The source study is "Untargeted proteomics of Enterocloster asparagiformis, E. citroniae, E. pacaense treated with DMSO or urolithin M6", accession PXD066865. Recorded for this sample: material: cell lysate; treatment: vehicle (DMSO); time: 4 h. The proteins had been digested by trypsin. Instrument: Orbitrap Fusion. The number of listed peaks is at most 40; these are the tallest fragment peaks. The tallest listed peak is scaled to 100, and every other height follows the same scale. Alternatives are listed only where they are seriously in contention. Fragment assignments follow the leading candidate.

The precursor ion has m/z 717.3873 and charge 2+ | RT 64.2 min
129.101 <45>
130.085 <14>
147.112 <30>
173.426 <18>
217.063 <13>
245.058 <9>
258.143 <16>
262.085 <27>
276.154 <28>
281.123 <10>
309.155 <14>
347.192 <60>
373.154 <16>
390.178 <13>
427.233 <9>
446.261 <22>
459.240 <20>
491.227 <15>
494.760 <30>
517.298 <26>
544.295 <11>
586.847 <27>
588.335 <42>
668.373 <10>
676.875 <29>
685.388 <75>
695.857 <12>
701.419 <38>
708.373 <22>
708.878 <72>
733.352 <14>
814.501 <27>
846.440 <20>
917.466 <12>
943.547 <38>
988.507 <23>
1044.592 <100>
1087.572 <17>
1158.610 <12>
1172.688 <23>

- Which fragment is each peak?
  y1 = 147.112 | y2 = 276.154 | y3 = 347.192 | y4 = 446.261 | y5 = 517.298 | y6 = 588.335 | y7 = 701.419 | y8 = 814.501 | y9 = 943.547 | y10 = 1044.592 | y11 = 1172.688 | y11^2 = 586.847 | b2 = 262.085 | b3 = 390.178 | b4 = 491.227 | b6 = 733.352 | b7 = 846.440 | b8 = 917.466 | b8^2 = 459.240 | b9 = 988.507 | b9^2 = 494.760 | b10 = 1087.572 | b10^2 = 544.295 | b11 = 1158.610 | y1-18 = 129.101 | y1-17 = 130.085 | y2-18 = 258.143 | b2-17 = 245.058 | b3-17 = 373.154 | parent-64^2 = 685.388 | parent-18^2 = 708.373 | parent-17^2 = 708.878

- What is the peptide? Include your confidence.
  M(ox)NKTELIAAVAEK
Match confidence: 99%

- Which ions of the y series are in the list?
  y1, y2, y3, y4, y5, y6, y7, y8, y9, y10 and y11.

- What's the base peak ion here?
  Ion: y10. m/z: 1044.592. Corresponds to the last 10 residues (TELIAAVAEK), charge 1+.